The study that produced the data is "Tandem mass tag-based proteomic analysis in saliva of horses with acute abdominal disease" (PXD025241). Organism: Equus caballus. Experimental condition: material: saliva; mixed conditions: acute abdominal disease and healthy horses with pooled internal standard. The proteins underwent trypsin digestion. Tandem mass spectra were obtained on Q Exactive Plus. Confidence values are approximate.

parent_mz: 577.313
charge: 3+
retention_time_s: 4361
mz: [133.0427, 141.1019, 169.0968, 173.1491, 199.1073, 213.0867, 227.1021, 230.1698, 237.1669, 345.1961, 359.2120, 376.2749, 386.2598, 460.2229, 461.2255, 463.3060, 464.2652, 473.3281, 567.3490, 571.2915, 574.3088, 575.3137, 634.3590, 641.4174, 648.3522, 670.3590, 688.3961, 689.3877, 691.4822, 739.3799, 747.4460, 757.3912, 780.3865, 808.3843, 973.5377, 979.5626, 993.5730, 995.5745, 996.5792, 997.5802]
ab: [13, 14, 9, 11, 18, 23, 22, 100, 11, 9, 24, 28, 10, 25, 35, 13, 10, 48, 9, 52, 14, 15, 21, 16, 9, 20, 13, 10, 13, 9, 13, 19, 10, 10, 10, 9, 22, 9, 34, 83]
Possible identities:
* [TMT6plex]-EPDVSPEIK[TMT6plex]EE - 0.50
* [TMT6plex]-EPDVSPELK[TMT6plex]EE - 0.50
Leucine and isoleucine cannot be told apart here.
Interpreted peaks under the best match: 230.1698 intact tag | 359.2120 b1 | 571.2915 b3 | 634.3590 y3 | 670.3590 b4 | 739.3799 b5-H2O | 747.4460 y4 | 757.3912 b5 | 973.5377 y6